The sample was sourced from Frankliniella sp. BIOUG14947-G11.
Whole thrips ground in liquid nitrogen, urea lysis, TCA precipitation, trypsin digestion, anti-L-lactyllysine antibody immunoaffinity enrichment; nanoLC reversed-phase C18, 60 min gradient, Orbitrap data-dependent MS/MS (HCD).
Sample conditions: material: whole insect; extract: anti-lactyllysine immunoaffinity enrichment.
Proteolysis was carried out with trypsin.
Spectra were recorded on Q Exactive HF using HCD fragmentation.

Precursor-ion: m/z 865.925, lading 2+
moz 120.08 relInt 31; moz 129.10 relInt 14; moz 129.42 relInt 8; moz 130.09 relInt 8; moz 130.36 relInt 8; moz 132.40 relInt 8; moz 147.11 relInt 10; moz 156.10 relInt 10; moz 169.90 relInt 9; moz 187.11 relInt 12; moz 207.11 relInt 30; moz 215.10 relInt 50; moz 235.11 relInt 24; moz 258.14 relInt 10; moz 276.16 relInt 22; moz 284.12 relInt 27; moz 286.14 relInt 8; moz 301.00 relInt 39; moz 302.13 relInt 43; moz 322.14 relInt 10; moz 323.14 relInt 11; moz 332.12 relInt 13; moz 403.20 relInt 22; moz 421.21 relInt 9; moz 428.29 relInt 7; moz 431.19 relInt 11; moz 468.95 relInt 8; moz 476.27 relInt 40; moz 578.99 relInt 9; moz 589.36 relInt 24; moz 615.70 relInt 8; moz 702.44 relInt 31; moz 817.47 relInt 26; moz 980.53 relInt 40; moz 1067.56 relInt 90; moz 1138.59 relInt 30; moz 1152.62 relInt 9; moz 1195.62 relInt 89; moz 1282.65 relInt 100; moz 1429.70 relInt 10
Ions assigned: 147.11 = y(1), 276.16 = y(2), 476.27 = y(3), 589.36 = y(4), 702.44 = y(5), 817.47 = y(6), 980.53 = y(7), 1067.56 = y(8), 1138.59 = y(9), 1195.62 = y(10), 1282.65 = y(11), 215.10 = b(2), 302.13 = b(3), 129.10 = y(1)-H2O, 130.09 = y(1)-NH3, 258.14 = y(2)-H2O, 284.12 = b(3)-H2O, 431.19 = b(4)-H2O, 187.11 = a(2), 207.11 = internal-SF-CO, 235.11 = internal-SF, 322.14 = internal-SFS, 120.08 = imm. F
Best match: VDSFSGASYDLLK(+72.02)EK, fairly high, 90%
Monoisotopic mass: 1729.8410 Da; Share of listed intensity explained: 80%; Bond coverage: 13 of 14; From protein: Thioredoxin (LOC113203424, A0A6J1S3Y5); Precursor neutral mass: 1729.835 Da